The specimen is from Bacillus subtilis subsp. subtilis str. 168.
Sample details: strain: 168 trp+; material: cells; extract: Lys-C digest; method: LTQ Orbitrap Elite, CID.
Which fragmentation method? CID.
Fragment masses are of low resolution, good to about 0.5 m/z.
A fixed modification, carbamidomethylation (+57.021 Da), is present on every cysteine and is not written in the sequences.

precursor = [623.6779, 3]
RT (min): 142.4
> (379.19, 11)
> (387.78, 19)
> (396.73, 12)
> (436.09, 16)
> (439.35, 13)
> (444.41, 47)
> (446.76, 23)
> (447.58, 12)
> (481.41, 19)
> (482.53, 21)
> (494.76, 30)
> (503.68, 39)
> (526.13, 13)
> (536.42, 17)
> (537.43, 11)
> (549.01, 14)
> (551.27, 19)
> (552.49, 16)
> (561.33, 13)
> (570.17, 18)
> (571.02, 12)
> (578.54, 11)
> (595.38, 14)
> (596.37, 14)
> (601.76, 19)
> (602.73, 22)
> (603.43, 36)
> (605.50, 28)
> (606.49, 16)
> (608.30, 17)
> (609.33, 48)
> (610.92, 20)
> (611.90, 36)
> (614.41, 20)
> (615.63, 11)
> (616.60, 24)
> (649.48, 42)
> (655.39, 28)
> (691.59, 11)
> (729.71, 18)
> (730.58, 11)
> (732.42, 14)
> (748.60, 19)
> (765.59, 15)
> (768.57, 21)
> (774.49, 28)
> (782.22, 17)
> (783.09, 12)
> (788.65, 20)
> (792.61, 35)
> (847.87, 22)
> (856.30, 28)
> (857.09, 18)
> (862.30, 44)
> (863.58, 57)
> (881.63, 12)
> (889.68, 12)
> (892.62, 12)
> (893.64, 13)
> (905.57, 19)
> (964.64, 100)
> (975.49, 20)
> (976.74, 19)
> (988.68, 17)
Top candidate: [Carbamyl]-RSEFKTITDVIELFK
Chance of being right: 0.45
Next best: RSEFK[Carbamyl]TITDVIELFK [0.40]
The peaks do not settle the modification site.
Protein's organism: Bacillus subtilis
Neutral mass: 1868.012 Da
Explained peaks, taking the likeliest candidate: {"b7-H2O++": 444.41, "b8++": 503.68, "y4": 536.42, "b9++": 561.33, "b10++": 610.92, "y5": 649.48, "y6": 748.60, "b6-H2O": 774.49, "b13++": 788.65, "b14++": 862.30, "y7": 863.58, "b7": 905.57, "y8": 964.64}